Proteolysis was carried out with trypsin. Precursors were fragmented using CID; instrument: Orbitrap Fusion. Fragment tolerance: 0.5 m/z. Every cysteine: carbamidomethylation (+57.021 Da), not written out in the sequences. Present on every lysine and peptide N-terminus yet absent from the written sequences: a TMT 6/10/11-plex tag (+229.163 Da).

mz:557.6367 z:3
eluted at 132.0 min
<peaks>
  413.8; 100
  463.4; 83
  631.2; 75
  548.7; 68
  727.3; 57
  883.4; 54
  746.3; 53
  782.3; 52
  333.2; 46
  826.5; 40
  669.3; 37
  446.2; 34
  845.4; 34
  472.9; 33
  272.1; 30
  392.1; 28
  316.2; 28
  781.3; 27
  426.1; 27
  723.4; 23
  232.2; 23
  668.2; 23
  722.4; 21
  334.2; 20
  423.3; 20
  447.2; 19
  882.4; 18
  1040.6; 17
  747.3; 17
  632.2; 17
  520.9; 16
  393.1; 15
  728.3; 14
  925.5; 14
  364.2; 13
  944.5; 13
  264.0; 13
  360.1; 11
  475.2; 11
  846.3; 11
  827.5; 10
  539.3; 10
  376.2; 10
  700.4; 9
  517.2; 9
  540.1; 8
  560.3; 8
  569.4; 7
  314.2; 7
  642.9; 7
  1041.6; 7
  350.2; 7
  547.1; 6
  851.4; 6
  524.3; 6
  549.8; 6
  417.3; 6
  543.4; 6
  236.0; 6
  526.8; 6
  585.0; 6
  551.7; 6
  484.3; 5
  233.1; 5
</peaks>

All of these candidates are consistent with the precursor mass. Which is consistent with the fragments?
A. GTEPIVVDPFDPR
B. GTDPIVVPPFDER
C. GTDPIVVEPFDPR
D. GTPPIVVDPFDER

A

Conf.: confident, 99%
Assignments: y(2) at 272.1 | y(5) at 631.2 | y(5)++ at 316.2 | y(6) at 746.3 | y(7) at 845.4 | y(7)++ at 423.3 | y(8) at 944.5 | y(8)++ at 472.9 | b(3) at 517.2 | b(5) at 727.3 | b(6) at 826.5 | b(6)++ at 413.8 | b(7) at 925.5 | b(7)++ at 463.4 | b(8) at 1040.6 | b(8)++ at 520.9 | b(11)++ at 700.4 | b(9)-H2O++ at 560.3 | a(2) at 360.1 | p-H2O+++ at 551.7 | y(5) isotope at 632.2 | b(5) isotope at 728.3 | y(6) isotope at 747.3 | b(6) isotope at 827.5 | y(7) isotope at 846.3 | b(8) isotope at 1041.6